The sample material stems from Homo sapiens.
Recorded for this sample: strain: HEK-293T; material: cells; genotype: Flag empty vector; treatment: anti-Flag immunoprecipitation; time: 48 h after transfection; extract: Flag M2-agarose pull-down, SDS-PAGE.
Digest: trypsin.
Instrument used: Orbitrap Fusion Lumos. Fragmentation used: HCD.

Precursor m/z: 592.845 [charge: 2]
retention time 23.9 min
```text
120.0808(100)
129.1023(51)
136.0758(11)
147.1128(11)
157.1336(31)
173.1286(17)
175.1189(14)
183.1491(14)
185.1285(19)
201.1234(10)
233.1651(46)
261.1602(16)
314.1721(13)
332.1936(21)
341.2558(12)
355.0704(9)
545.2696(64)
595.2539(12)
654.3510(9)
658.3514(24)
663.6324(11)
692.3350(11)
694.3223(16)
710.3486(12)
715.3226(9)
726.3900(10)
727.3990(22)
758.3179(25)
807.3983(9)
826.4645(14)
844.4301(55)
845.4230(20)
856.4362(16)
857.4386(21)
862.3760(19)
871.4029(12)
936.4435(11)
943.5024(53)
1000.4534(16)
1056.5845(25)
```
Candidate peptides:
* KLVWIPSE(cam)R, probability 70%
Precursor neutral mass: 1183.675 Da
Peak annotations:
175.1189  y1
545.2696  y4
658.3514  y5
844.4301  y6
943.5024  y7
1056.5845  y8
341.2558  b3